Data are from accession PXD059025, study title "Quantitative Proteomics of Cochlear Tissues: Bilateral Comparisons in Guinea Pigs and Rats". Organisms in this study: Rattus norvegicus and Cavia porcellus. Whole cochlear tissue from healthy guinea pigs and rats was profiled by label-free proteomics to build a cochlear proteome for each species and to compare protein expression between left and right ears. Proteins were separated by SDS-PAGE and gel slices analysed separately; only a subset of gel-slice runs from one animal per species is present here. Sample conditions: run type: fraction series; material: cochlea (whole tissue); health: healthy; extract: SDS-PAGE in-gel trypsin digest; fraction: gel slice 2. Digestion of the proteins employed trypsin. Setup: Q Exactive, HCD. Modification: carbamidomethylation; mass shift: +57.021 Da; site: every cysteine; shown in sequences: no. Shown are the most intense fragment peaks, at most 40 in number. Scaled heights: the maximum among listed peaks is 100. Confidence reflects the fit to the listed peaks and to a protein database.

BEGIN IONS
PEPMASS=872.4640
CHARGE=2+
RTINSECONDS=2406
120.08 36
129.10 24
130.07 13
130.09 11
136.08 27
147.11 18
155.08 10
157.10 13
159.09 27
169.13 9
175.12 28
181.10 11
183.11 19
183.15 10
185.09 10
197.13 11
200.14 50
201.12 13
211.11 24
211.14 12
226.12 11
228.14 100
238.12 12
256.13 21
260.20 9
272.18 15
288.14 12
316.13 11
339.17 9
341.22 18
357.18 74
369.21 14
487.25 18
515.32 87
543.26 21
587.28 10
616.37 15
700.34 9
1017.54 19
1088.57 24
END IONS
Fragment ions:
228.14	b2
515.32	y5
357.18	b3
200.14	a2
159.09	imm(W)
129.10	y1-H2O
211.11	b2-NH3
1088.57	y11
256.13	internal PSA
543.26	b4
1017.54	y10
147.11	y1
616.37	y6
369.21	internal PSAL
157.10	internal PS-CO
238.12	internal PSA-H2O
288.14	internal TW
316.13	internal EW
130.09	y1-NH3
185.09	internal PS
260.20	y2
339.17	b3-H2O
Interpretation: NLEWIAGGTWTPSALK, confident
Modifications: none; Share of listed intensity explained: 68%; Bonds covered: 9 of 15; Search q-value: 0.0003; Precursor neutral mass: 1742.913 Da